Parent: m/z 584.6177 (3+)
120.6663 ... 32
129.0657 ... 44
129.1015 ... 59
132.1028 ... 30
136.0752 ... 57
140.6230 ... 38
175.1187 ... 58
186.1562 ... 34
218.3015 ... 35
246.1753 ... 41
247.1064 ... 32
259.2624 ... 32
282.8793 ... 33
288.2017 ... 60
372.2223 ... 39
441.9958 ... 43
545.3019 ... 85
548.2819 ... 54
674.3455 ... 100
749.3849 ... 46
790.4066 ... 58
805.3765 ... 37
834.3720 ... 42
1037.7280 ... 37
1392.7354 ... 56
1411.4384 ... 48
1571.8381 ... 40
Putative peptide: IYRDLEQC[+57.0215]EEQIR
Confidence: very strong
Modifications: carbamidomethylation on C8
Chemical formula: C73H118N22O26S
Calculated monoisotopic mass: 1750.8308 Da
Organism: Sparus aurata
Neutral mass: 1750.831 Da
Order taken from the database: I1-D4, L5-E6, E10-Q11
Peaks accounted for: 175.1187 is y1, 288.2017 is y2, 545.3019 is y4, 674.3455 is y5, 834.3720 is y6, 548.2819 is b4, 790.4066 is b6, 136.0752 is Y immonium

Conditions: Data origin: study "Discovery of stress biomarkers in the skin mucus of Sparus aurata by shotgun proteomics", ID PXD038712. Origin (species): Sparus aurata. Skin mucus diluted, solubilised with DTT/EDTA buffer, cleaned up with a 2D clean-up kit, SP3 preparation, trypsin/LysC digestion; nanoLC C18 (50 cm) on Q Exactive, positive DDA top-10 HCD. Cleaved with trypsin. Analysis was carried out on Q Exactive.